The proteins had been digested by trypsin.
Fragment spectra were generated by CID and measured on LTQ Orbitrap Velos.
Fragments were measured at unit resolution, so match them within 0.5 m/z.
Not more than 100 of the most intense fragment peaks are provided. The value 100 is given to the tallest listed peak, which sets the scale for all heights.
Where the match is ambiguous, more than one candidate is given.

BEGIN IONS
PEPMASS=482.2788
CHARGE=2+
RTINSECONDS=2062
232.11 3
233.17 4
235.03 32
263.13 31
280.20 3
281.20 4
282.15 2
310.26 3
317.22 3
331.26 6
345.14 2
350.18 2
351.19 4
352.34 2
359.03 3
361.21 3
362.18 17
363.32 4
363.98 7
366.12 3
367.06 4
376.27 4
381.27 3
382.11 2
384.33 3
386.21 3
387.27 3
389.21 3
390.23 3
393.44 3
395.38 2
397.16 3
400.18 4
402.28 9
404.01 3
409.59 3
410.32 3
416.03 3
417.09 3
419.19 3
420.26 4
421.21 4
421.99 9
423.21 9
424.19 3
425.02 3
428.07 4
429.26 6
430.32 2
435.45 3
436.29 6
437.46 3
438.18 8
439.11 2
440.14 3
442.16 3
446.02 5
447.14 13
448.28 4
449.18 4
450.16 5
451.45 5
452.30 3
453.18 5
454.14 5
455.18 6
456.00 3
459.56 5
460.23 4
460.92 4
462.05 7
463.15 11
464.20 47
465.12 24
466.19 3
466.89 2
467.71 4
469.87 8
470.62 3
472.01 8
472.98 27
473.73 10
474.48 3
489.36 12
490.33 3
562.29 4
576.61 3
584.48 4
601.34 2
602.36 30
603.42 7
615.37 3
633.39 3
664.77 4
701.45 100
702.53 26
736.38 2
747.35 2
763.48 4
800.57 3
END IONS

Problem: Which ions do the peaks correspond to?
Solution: 235.03 -> a2, 263.13 -> b2, 331.26 -> y3, 362.18 -> b3, 363.32 -> b3+i, 402.28 -> y4, 489.36 -> y5, 490.33 -> y5+i, 562.29 -> b5, 602.36 -> y6, 603.42 -> y6+i, 615.37 -> b6-H2O, 633.39 -> b6, 701.45 -> y7, 702.53 -> y7+i

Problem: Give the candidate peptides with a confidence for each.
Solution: YVVLSAPSK 0.99

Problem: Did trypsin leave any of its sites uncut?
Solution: None present.